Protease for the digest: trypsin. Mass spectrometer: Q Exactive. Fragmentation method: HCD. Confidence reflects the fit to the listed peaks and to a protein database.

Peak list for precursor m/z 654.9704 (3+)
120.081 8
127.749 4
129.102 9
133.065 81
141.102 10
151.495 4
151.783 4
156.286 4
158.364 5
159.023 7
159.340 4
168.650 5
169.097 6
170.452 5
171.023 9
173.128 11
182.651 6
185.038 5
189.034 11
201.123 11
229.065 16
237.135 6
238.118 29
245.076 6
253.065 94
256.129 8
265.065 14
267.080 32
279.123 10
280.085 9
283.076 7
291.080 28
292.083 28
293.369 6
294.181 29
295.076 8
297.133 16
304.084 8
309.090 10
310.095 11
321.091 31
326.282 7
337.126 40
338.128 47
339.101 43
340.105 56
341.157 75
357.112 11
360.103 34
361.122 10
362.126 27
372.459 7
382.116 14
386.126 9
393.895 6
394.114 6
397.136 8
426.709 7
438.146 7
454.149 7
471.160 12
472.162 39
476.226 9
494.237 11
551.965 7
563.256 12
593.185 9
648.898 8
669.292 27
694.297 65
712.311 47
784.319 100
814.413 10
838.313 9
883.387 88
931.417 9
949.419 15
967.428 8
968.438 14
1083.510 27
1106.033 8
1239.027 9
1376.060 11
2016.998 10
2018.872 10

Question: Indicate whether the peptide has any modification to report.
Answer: No, nothing to report.

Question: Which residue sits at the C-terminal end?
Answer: Lysine, K.

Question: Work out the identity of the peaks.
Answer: 294.181 (y(2) +FK), 669.292 (y(5) +EDM), 784.319 (y(6) +D), 883.387 (y(7) +V), 1083.510 (y(9) +SL), 494.237 (b(4)), 712.311 (b(6) +SM), 967.428 (b(9) +PAS), 129.102 (y(1)-H2O), 476.226 (b(4)-H2O), 563.256 (b(5)-H2O), 694.297 (b(6)-H2O), 949.419 (b(9)-H2O), 238.118 (int(PAS-H2O)), 256.129 (int(PAS)), 360.103 (int(DED)), 120.081 (Imm-F)

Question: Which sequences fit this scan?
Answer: EQHVSMPASLVDEDMFK [very strong]

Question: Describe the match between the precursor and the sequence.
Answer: By calculation the m/z is 654.9694, which means an error of +1.6 ppm.

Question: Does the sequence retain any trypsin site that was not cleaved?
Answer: None.